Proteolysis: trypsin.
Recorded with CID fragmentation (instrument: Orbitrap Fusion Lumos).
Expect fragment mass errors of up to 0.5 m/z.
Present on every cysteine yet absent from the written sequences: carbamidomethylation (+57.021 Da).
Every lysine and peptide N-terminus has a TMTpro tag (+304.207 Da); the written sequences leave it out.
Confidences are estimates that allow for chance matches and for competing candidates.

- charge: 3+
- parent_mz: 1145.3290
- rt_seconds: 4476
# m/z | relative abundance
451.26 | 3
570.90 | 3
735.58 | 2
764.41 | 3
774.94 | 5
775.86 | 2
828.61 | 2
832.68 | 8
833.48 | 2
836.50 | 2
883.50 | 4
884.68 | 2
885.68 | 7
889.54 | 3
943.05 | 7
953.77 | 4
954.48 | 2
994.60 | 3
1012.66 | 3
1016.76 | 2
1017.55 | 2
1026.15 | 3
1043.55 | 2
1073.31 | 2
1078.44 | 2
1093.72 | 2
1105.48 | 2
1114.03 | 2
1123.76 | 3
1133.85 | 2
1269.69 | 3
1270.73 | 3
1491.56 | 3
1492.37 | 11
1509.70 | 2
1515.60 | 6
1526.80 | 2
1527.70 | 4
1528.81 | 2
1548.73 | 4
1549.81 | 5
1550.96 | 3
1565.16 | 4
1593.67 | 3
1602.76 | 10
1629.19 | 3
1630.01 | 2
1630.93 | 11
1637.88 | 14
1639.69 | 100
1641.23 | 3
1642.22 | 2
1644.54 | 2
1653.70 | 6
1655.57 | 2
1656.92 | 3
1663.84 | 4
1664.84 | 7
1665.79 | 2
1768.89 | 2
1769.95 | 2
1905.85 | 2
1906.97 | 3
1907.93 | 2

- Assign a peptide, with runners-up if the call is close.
  1. TKLEQQVDDLEGSLEQEKK | 90%

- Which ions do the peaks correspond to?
  451.26 (y1); 570.90 (y4²⁺); 883.50 (y2); 884.68 (y2 iso1); 994.60 (y3-H2O); 1012.66 (y3); 1123.76 (y4-NH3); 1269.69 (y5); 1270.73 (y5 iso1); 1492.37 (b18²⁺); 1526.80 (y8); 1637.88 (y9-H2O or a9)

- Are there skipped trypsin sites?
  n = 2; after K2 and K18.